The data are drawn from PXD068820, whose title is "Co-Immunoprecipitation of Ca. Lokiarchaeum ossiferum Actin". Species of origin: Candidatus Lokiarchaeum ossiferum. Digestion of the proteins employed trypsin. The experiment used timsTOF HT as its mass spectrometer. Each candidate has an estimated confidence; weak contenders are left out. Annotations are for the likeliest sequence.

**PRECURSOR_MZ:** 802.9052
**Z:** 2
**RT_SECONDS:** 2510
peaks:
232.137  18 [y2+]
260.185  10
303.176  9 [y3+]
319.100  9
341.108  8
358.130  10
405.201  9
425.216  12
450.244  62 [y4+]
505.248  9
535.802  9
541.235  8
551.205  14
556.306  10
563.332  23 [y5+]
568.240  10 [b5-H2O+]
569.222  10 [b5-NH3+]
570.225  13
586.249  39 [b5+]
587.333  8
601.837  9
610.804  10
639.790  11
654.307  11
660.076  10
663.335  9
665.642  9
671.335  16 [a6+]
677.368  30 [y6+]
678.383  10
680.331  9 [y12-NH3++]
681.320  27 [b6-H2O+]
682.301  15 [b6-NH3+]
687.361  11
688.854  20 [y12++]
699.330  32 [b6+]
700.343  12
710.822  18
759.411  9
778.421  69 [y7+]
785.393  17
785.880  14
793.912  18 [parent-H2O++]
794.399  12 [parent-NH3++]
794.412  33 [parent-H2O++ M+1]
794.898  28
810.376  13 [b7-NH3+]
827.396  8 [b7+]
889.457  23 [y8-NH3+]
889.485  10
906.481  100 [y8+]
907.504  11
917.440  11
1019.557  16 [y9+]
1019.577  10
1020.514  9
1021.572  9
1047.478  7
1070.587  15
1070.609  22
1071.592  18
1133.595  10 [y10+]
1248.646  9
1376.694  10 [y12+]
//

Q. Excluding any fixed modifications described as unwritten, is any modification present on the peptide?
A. No modifications to list.

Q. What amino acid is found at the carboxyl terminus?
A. Arginine, written R.

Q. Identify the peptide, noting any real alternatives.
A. {"EVENNIQTNLFAGR": "99%"}

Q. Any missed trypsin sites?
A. None.

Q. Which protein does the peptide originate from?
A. Transcription regulator TrmB N-terminal domain-containing protein (NEF87_001274, A0ABY6HQY6), residues 206 to 219.

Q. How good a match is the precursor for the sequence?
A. The deviation from the calculated m/z of 802.9050 is +0.3 ppm.